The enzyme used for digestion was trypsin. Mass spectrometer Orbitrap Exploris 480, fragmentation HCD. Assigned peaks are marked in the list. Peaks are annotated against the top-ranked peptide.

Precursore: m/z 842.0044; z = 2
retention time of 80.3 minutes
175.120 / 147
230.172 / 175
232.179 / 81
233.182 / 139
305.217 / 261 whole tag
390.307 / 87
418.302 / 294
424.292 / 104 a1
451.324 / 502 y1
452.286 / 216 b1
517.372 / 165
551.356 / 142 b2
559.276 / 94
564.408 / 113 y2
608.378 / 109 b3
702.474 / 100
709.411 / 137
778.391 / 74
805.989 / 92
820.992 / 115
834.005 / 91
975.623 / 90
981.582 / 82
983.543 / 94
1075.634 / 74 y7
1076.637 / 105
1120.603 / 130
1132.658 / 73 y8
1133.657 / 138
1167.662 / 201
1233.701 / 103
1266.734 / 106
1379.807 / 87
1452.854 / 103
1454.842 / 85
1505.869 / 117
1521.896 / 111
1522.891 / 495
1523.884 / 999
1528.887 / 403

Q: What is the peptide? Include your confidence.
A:
  [+304.2071]-FVGPGGYHLK[+304.2071] - 0.99

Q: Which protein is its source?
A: Polyribonucleotide nucleotidyltransferase 1, mitochondrial (Pnpt1, Q8K1R3), residues 620 to 629.

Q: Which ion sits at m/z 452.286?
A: You are looking at b1 at m/z 452.286, which corresponds to the first residue (F), charge 1+.

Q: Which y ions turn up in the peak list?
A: y1, y2, y7 and y8.